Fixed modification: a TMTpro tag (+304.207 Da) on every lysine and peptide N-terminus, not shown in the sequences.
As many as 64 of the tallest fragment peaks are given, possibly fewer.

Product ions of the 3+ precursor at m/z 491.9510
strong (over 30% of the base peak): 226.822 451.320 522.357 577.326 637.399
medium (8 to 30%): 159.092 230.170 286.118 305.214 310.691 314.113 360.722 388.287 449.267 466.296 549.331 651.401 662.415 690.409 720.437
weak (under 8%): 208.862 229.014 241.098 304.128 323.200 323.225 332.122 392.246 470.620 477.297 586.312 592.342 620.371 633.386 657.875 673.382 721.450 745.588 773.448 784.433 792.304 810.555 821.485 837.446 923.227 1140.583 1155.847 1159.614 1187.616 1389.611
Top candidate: SGQIM(ox)WK (confidence 0.99)
PTMs: oxidation on M5 | Monoisotopic mass: 1472.8307 Da | Mass error: +0.3 ppm | Share of listed intensity explained: 58% | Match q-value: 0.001 | Order not shown by the fragments: none
Assigned peaks: 159.092 [imm W]; 305.214 [intact tag]; 310.691 [y(2)-NH3^2]; 392.246 [b(1)]; 449.267 [b(2)]; 451.320 [y(1)]; 470.620 [precursor-CH4SO^3]; 549.331 [a(3)]; 577.326 [b(3)]; 620.371 [y(2)-NH3]; 637.399 [y(2)]; 662.415 [a(4)]; 673.382 [b(4)-NH3]; 690.409 [b(4)]; 720.437 [y(3)-CH4SO]; 773.448 [b(5)-CH4SO]; 784.433 [y(3)]; 837.446 [b(5)]

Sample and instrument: Digestion was done with trypsin. Acquired on Orbitrap Fusion Lumos.